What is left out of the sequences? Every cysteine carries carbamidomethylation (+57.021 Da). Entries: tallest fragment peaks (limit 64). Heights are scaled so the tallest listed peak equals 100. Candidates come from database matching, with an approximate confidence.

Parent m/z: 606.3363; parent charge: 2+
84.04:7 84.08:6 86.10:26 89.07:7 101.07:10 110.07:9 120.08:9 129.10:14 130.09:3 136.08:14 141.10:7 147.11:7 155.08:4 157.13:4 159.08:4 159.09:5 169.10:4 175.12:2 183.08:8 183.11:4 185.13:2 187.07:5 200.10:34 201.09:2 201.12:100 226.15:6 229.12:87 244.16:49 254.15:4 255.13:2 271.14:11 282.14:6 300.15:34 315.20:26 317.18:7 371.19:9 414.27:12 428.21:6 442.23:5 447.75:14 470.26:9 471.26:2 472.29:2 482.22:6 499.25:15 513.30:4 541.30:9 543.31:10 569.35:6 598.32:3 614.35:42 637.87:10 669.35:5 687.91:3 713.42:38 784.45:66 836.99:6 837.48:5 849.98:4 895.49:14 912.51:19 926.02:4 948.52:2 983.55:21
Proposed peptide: DLAQAVAEVAPK
Match confidence: 99%
Modified residues: none; Elemental formula: C53H90N14O18; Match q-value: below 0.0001; Observed mass: 1210.658 Da; Residues the ladder does not order: D1-L2
Fragment annotation: 84.04 (immonium E-H2O), 84.08 (immonium K-NH3), 86.10 (immonium L/I), 101.07 (immonium Q), 129.10 (y(1)-H2O), 130.09 (y(1)-NH3), 141.10 (internal AP-CO), 147.11 (y(1)), 157.13 (internal LA-CO), 169.10 (internal AP), 183.08 (internal AE-H2O), 185.13 (internal LA), 200.10 (internal AQ), 201.09 (internal AE), 201.12 (a(2)), 226.15 (y(2)-H2O), 229.12 (b(2)), 244.16 (y(2)), 271.14 (internal AQA), 282.14 (b(3)-H2O), 300.15 (b(3)), 315.20 (y(3)), 414.27 (y(4)), 428.21 (b(4)), 447.75 (y(9)-H2O^2+), 471.26 (a(5)), 482.22 (b(5)-NH3), 499.25 (b(5)), 543.31 (y(5)), 598.32 (b(6)), 614.35 (y(6)), 669.35 (b(7)), 713.42 (y(7)), 784.45 (y(8)), 895.49 (y(9)-NH3), 912.51 (y(9)), 983.55 (y(10))

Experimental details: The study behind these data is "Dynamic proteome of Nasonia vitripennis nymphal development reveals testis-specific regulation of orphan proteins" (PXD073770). In terms of species, the sample is from Nasonia vitripennis. Protease used: trypsin. Spectrometer: Q Exactive HF.